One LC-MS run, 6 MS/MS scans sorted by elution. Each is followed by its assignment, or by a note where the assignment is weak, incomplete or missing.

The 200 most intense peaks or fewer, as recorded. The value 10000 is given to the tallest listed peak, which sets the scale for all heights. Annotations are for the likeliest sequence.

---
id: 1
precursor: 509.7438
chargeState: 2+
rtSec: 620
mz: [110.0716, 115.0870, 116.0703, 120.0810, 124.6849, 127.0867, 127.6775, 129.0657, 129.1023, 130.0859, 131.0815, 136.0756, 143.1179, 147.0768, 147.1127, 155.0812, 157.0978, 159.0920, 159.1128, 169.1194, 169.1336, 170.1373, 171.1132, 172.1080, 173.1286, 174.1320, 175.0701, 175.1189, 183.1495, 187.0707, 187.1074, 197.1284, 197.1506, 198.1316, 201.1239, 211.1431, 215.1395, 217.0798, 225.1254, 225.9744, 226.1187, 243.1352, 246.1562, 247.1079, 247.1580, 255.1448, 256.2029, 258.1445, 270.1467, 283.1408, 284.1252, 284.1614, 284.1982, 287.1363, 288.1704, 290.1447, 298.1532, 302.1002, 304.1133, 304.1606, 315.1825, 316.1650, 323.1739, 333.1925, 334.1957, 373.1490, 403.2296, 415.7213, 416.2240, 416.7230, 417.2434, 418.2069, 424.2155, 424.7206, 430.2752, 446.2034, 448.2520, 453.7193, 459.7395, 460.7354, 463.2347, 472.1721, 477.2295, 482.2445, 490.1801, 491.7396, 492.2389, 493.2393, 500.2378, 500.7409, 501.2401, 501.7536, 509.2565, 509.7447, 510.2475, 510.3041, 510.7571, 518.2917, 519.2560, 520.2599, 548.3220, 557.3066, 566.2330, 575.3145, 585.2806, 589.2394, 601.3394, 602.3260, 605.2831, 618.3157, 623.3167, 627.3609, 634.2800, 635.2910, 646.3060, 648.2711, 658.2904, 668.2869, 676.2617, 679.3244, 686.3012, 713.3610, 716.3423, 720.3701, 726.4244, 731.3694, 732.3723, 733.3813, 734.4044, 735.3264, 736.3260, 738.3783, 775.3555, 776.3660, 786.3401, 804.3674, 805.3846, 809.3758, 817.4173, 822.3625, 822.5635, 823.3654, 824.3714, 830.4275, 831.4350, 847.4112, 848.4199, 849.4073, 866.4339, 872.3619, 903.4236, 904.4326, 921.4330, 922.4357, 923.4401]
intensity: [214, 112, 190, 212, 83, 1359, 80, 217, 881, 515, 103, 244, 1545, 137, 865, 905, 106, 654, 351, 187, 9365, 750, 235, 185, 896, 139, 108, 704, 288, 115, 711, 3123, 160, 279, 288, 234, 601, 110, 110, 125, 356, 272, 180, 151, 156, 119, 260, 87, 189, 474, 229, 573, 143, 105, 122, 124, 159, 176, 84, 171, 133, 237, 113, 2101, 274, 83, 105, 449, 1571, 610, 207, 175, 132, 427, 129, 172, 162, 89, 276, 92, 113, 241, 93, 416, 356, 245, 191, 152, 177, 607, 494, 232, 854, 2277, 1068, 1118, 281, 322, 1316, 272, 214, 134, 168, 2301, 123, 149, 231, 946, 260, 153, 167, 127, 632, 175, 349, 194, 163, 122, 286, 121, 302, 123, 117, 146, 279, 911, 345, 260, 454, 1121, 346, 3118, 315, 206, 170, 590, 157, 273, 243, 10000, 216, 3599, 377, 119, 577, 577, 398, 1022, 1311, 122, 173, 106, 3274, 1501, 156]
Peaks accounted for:
mz,ion
147.11,y1
333.19,y2
519.26,y4
634.28,y5
735.33,y6
822.36,y7
921.43,y8
197.13,b2
284.16,b3
500.24,b5
686.30,b7
129.10,y1-H2O
130.09,y1-NH3
315.18,y2-H2O
316.17,y2-NH3
903.42,y8-H2O
668.29,b7-H2O
169.13,a2
500.74,precursor-H2O^2+
509.74,precursor^2+
159.11,internal-VS-CO
187.07,internal-GE
187.11,internal-VS
217.08,internal-TD
302.10,internal-DGE
304.11,internal-STD
373.15,internal-GEW
159.09,immonium W
170.14,a2 iso1
198.13,b2 iso1
334.20,y2 iso1
501.24,precursor-H2O^2+ iso1
510.25,precursor^2+ iso1
520.26,y4 iso1
736.33,y6 iso1
823.37,y7 iso1
824.37,y7 iso2
904.43,y8-H2O iso1
922.44,y8 iso1
923.44,y8 iso2
Sequence: PVSTDGEWK
Chance of being right: 0.99
Residues the ladder does not order: G6-E7

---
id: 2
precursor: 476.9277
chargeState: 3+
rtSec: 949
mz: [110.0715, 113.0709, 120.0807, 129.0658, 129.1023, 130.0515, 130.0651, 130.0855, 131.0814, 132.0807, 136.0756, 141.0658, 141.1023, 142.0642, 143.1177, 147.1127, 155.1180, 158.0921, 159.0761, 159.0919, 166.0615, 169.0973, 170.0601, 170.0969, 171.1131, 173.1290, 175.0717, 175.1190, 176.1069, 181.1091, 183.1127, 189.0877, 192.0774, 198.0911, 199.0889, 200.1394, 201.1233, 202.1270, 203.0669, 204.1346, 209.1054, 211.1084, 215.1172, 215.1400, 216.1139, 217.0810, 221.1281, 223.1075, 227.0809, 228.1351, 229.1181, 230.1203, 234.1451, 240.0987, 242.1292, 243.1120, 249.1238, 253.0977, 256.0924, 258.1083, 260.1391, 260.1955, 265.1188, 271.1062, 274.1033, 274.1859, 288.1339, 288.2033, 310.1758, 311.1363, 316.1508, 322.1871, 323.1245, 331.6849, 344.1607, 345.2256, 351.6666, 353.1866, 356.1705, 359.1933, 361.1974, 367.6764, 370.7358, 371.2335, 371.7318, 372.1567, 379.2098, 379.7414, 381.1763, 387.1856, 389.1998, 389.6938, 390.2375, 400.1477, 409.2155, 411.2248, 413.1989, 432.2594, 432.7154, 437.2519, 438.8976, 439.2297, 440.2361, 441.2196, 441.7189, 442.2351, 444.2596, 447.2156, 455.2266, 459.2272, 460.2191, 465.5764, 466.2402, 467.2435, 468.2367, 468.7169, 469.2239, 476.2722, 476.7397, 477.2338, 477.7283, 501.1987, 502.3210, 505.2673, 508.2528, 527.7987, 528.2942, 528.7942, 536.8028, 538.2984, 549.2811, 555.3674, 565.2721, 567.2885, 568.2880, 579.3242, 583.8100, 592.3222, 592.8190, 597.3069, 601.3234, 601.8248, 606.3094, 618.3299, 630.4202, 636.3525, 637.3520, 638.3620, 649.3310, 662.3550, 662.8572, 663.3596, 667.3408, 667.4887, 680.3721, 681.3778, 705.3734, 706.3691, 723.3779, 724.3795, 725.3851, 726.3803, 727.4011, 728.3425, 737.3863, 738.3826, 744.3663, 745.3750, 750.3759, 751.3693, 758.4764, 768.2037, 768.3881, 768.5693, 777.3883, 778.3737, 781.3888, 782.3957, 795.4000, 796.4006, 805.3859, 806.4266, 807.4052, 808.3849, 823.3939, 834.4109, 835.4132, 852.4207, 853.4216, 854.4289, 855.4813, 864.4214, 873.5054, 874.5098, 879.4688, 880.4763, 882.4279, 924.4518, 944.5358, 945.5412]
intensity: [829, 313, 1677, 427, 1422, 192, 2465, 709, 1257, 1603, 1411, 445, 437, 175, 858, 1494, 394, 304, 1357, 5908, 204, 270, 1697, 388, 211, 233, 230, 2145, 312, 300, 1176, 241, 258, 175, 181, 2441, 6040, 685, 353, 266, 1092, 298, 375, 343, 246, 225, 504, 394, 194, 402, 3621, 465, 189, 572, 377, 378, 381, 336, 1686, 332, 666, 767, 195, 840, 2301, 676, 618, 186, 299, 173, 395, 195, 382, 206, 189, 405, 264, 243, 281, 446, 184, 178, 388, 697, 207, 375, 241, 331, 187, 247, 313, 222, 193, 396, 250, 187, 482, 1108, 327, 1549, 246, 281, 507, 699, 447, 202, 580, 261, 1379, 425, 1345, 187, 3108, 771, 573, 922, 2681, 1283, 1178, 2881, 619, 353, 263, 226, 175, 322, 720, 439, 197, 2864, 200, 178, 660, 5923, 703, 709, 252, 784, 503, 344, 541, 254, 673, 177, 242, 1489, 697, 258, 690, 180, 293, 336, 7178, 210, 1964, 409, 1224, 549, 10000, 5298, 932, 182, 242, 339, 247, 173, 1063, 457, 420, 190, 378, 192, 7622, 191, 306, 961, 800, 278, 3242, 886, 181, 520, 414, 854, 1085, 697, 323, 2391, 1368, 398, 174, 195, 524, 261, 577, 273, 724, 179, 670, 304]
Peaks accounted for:
mz,ion
147.11,y1
260.20,y2
502.32,y4
630.42,y5
758.48,y6
379.74,y6^2+
873.51,y7
437.25,y7^2+
944.54,y8
536.80,y9^2+
601.32,y10^2+
228.14,b2
129.10,y1-H2O
130.09,y1-NH3
371.23,y3-H2O
370.74,y6-H2O^2+
855.48,y7-H2O
527.80,y9-H2O^2+
528.29,y9-NH3^2+
592.32,y10-H2O^2+
211.11,b2-NH3
455.23,b8-H2O^2+
200.14,a2
528.79,y9-NH3^2+ iso1
592.82,y10-H2O^2+ iso1
601.82,y10^2+ iso1
874.51,y7 iso1
945.54,y8 iso1
Sequence: NLEQAN(+0.98)QKLEIK
Chance of being right: 0.65

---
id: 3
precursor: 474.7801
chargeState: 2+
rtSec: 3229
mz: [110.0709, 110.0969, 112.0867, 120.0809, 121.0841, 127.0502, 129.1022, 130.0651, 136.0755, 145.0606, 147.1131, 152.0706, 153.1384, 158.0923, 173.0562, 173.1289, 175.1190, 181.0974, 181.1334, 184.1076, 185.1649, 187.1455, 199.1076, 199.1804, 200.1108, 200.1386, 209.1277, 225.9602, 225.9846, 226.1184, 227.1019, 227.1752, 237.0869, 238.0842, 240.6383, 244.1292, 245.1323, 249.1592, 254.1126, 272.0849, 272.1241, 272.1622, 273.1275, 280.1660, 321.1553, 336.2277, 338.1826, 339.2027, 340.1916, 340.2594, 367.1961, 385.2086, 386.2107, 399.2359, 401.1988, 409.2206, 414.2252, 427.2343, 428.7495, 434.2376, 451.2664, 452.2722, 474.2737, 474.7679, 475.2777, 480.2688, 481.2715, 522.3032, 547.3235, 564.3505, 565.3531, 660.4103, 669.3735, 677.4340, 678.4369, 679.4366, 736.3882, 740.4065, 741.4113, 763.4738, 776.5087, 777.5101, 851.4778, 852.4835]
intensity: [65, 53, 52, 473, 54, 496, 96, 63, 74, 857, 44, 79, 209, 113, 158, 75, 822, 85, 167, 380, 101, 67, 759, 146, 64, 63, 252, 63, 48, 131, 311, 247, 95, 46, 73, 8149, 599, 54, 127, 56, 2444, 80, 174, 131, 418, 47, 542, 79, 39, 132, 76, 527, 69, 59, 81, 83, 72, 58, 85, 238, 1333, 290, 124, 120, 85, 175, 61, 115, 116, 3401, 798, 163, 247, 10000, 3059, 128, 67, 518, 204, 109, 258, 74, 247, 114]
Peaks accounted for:
mz,ion
175.12,y1
338.18,y2
451.27,y3
564.35,y4
677.43,y5
776.51,y6
173.06,b1
272.12,b2
385.21,b3
158.09,y1-NH3
321.16,y2-NH3
434.24,y3-NH3
547.32,y4-NH3
660.41,y5-NH3
254.11,b2-H2O
367.20,b3-H2O
145.06,a1
244.13,a2
199.18,internal-LL-CO
227.18,internal-LL
340.26,internal-LLL
112.09,immonium R-NH3
136.08,immonium Y
245.13,a2 iso1
273.13,b2 iso1
386.21,b3 iso1
452.27,y3 iso1
565.35,y4 iso1
678.44,y5 iso1
679.44,y5 iso2
777.51,y6 iso1
Sequence: (+57.02)-DVLLLYR
Chance of being right: 0.85
Other possibilities: D(+57.02)VLLLYR (prob. 0.05)
The doubt is over which residue is modified.
Residues the ladder does not order: none

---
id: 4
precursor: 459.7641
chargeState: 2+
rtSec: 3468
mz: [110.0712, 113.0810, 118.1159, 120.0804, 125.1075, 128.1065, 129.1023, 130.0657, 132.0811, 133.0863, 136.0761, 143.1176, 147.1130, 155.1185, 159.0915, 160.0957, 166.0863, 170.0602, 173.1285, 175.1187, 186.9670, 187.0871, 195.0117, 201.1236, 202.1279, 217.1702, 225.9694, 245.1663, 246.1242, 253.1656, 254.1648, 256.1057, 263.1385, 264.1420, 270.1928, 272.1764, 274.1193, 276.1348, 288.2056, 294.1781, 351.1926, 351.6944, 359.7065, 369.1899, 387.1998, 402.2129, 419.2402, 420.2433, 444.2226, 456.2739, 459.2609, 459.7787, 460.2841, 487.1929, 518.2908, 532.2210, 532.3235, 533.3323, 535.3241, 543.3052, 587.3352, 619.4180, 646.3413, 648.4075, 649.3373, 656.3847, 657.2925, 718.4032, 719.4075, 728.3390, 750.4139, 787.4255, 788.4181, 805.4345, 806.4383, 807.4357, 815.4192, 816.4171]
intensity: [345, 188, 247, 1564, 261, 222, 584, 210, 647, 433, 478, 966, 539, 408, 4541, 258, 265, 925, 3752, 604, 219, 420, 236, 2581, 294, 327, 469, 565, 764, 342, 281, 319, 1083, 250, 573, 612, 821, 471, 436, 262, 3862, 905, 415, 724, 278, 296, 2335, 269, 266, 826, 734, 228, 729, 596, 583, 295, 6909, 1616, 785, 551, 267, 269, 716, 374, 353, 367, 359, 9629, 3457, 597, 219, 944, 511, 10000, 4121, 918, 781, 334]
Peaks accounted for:
mz,ion
166.09,y1
263.14,y2
419.24,y3
532.32,y4
718.40,y5
359.71,y5^2+
805.43,y6
201.12,b2
387.20,b3
656.38,b5
402.21,y3-NH3
351.19,y5-NH3^2+
787.43,y6-H2O
369.19,b3-H2O
173.13,a2
246.12,internal-SW-CO
256.11,internal-SW-H2O
270.19,internal-IR
274.12,internal-SW
456.27,internal-WIR
543.31,internal-SWIR
120.08,immonium F
159.09,immonium W
160.10,immonium W iso1
202.13,b2 iso1
264.14,y2 iso1
351.69,y5-NH3^2+ iso1
420.24,y3 iso1
719.41,y5 iso1
806.44,y6 iso1
807.44,y6 iso2
Sequence: LSWIRPF
Chance of being right: 0.95
Residues the ladder does not order: none

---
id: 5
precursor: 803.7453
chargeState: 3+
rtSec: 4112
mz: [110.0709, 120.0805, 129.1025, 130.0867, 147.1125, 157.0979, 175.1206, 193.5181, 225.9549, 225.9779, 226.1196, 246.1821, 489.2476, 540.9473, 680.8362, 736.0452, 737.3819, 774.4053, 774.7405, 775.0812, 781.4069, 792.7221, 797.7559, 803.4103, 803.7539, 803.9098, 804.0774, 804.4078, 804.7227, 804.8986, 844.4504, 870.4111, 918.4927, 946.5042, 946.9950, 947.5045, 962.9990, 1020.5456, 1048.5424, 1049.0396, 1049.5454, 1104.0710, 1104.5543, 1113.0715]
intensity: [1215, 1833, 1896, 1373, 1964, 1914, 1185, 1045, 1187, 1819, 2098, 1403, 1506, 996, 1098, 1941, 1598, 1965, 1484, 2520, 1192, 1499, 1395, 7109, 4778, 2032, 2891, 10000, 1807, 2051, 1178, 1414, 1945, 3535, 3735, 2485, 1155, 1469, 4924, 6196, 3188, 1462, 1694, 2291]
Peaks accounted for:
mz,ion
147.11,y1
246.18,y2
680.84,y12^2+
737.38,y13^2+
844.45,y15^2+
946.50,y17^2+
1048.54,y19^2+
1113.07,y20^2+
129.10,y1-H2O
130.09,y1-NH3
1104.07,y20-H2O^2+
1104.55,y20-NH3^2+
157.10,a2
120.08,immonium F
1049.04,y19^2+ iso1
1049.55,y19^2+ iso2
Sequence: SPQ(+0.98)GFGFTIIGGDRPDEFLQVK
Chance of being right: 0.80
Other possibilities: SPQGFGFTIIGGDRPDEFLQVK with an M+1 precursor (prob. 0.10)
The extra dalton could be deamidation or an isotope peak.

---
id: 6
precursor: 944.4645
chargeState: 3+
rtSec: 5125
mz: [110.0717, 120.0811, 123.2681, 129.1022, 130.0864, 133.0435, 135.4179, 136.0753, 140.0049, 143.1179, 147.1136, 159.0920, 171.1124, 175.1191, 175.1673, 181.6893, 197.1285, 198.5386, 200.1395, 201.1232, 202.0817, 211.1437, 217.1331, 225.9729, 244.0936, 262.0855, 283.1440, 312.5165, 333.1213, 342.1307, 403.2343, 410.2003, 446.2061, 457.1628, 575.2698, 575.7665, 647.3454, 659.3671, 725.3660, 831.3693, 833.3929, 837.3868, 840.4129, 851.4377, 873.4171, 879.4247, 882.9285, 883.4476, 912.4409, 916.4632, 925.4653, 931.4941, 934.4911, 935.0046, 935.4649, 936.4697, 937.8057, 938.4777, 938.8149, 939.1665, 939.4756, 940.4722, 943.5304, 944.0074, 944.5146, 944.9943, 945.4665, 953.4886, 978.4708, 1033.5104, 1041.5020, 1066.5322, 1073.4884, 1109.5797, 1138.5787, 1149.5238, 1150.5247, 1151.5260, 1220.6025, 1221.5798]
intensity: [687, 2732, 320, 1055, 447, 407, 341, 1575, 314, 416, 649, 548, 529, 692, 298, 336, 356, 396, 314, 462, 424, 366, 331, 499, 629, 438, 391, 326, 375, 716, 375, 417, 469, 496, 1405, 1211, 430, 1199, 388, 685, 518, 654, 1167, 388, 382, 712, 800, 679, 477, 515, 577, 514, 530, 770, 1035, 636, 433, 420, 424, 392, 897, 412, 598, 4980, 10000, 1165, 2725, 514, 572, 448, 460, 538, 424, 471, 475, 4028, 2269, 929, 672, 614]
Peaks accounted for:
mz,ion
175.12,y1
837.39,y7
1149.52,y11
575.27,y11^2+
833.39,y17^2+
882.93,y18^2+
939.48,y19^2+
725.37,b6
953.49,b8
1066.53,b9
935.46,b8-H2O
938.48,precursor-NH3^3+
283.14,internal-APGG
120.08,immonium F
136.08,immonium Y
575.77,y11^2+ iso1
936.47,b8-H2O iso1
938.81,precursor-NH3^3+ iso1
1150.52,y11 iso1
1151.53,y11 iso2
Sequence: YAETLFDILVAGGM(+15.99)LAPGGTLSDDMTR with an M+1 precursor
Chance of being right: 0.60

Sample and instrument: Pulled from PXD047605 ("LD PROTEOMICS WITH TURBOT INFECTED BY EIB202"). The origin of the sample is Scophthalmus maximus. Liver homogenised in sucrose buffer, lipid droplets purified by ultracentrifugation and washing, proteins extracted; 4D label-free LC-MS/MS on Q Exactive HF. The protease here was trypsin. Acquisition details: instrument Q Exactive HF, fragmentation HCD.